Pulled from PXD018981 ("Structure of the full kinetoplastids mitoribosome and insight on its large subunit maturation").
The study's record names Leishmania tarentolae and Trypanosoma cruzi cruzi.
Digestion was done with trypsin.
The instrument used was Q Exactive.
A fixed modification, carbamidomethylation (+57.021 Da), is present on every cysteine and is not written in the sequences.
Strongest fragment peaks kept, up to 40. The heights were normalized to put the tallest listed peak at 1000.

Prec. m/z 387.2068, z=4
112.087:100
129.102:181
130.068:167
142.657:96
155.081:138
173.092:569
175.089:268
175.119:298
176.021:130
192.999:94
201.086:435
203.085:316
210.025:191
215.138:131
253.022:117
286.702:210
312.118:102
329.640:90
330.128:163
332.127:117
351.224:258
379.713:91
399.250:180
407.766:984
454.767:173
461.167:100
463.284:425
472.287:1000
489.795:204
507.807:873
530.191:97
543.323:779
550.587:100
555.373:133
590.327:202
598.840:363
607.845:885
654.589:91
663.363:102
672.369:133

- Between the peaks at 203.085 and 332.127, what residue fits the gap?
  For a gap of 129.042, the match is glutamate (E), with residue mass 129.043.

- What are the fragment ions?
  175.119 = y1, 286.702 = y4^2+, 351.224 = y5^2+, 407.766 = y6^2+, 472.287 = y7^2+, 507.807 = y8^2+, 543.323 = y9^2+, 607.845 = y10^2+, 672.369 = y11^2+, 203.085 = b2, 332.127 = b3, 461.167 = b4, 555.373 = y4-17, 399.250 = y6-17^2+, 463.284 = y7-18^2+, 598.840 = y10-18^2+, 663.363 = y11-18^2+, 175.089 = a2, 173.092 = internal AE-28, 201.086 = internal AE, 312.118 = internal AEE-18, 330.128 = internal AEE, 112.087 = immonium R-17

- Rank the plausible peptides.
  MAEEAAELEKLRR
Match confidence: 99%